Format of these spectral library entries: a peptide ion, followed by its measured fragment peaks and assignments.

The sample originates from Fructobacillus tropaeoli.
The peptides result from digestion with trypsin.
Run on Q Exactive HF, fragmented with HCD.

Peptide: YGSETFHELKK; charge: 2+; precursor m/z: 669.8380
65.542, 49
70.066, 231
72.081, 98
73.047, 49
76.465, 51
84.081, 397 "immonium K-NH3"
86.097, 233 "immonium L/I"
97.460, 57
102.056, 64 "immonium E"
108.251, 50
110.072, 80 "immonium H"
129.102, 699 "y1-H2O"
130.086, 268 "y1-NH3"
136.076, 999 "immonium Y"
147.113, 442 "y1"
148.076, 52
172.071, 58
187.073, 59
193.098, 95 "a2"
212.372, 837
217.082, 63 "int SE"
221.091, 255 "b2"
275.208, 80 "y2"
303.725, 211
308.124, 100 "b3"
341.819, 51
357.139, 58
359.030, 76
361.028, 81
388.292, 108 "y3"
413.569, 57
515.230, 62
654.391, 115 "y5"
655.384, 55
801.460, 71 "y6"
Confidence: 99%

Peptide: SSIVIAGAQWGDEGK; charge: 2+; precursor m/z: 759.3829
57.690, 15
68.750, 19
69.070, 17
70.066, 30
72.081, 104 "immonium V"
84.081, 30 "immonium K-NH3"
86.097, 999 "immonium L/I"
87.056, 20
88.396, 17
101.071, 49 "immonium Q"
102.055, 23 "immonium E"
116.629, 15
118.469, 16
129.066, 17 "int AG"
129.102, 58 "y1-H2O"
136.075, 24
147.113, 26 "y1"
156.489, 15
157.133, 20 "int IA-CO"
173.128, 23 "int SI-CO"
175.072, 43 "b2"
185.129, 20 "int IA"
185.164, 126 "int IV-CO"
186.124, 19 "y2-H2O"
200.102, 23 "int AQ"
201.124, 41 "int SI"
204.134, 59 "y2"
213.160, 112 "int IV"
217.128, 18
242.152, 26 "int IAG"
243.134, 24
257.124, 33 "int GAQ"
260.159, 23 "a3"
261.949, 16
270.111, 19
270.144, 567 "b3-H2O"
272.162, 20
284.197, 22 "int VIA"
288.155, 432 "b3"
300.191, 37 "int SIV"
303.740, 91
313.186, 18 "int IAGA"
315.166, 34 "y3-H2O"
333.177, 53 "y3"
341.180, 32
342.197, 15
349.930, 17
351.203, 20
359.232, 71 "a4"
369.212, 51 "b4-H2O"
383.228, 23
387.223, 325 "b4"
412.451, 18
440.250, 40
448.205, 27 "y4"
458.262, 28
466.304, 18
472.319, 21
482.299, 28 "b5-H2O"
488.171, 18
500.310, 43 "b5"
505.223, 122 "y5"
691.298, 74 "y6"
820.058, 18
Confidence: 99%

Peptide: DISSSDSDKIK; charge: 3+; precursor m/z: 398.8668
56.050, 38
60.045, 259 "immonium S"
69.071, 25
70.029, 24
72.082, 124
74.061, 15 "y1++"
84.045, 44
84.082, 175 "immonium K-NH3"
85.040, 16
86.091, 17
86.097, 389 "immonium L/I"
87.056, 19
88.040, 123 "a1"
99.055, 14
102.056, 107
110.071, 24
120.082, 68
127.087, 34
129.066, 125
129.103, 365 "y1-H2O"
130.087, 76 "y1-NH3"
133.061, 16
141.103, 97
142.087, 41
147.077, 264
147.113, 127 "y1"
156.102, 100
157.061, 75
169.097, 23
173.129, 31
175.072, 194
175.119, 52
183.114, 54
184.097, 18
187.108, 229
201.124, 999 "a2"
203.066, 31
212.758, 144
226.083, 16
226.118, 19
229.118, 53 "b2"
240.134, 40
244.092, 35
244.129, 27
260.197, 36 "y2"
272.088, 18
290.146, 27
303.712, 20
303.752, 22
331.162, 15 "int SDK"
373.182, 27
388.293, 39 "y3"
405.129, 20 "int SDSD"
437.183, 24
444.247, 14 "int SDKI"
486.270, 15
503.319, 22 "y4"
533.219, 18
590.352, 61 "y5"
646.304, 21
658.313, 33
705.380, 42 "y6"
722.311, 19
792.405, 33 "y7"
Confidence: 99%

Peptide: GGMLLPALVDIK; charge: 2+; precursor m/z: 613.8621
56.050, 50
69.071, 23
70.066, 142 "immonium P"
72.081, 230 "immonium V"
74.061, 35
84.045, 53
84.081, 24 "immonium K-NH3"
86.061, 39
86.097, 999 "immonium L/I"
102.055, 56
104.053, 374 "immonium M"
110.072, 47
120.081, 136
129.102, 62 "y1-H2O"
130.086, 25 "y1-NH3"
136.076, 208
143.118, 31
147.113, 66 "y1"
159.076, 34
159.092, 38
169.097, 62 "int PA"
171.113, 35
175.119, 67
183.112, 25
185.128, 32 "int AL"
185.164, 25
187.071, 47
199.181, 54 "int LL-CO"
201.070, 44
201.123, 32
217.137, 34 "int ML-CO"
218.096, 29 "a3"
227.176, 27 "int LL"
228.134, 52
245.131, 23 "int ML"
246.090, 306 "b3"
255.145, 29
260.196, 66 "y2"
265.192, 31
276.166, 94
282.181, 107 "int LPA"
283.176, 62
300.155, 70
303.727, 59
314.153, 93
331.179, 115 "a4"
353.256, 28
359.174, 168 "b4"
375.224, 62 "y3"
381.249, 34 "int PALV"
396.261, 62
399.239, 29
425.702, 26
427.239, 42
429.180, 29
439.699, 48
444.264, 61
445.255, 32
474.290, 34 "y4"
496.276, 132 "int PALVD"
502.262, 110
542.260, 36
609.359, 36 "int PALVDI"
755.466, 132 "y7"
Confidence: 99%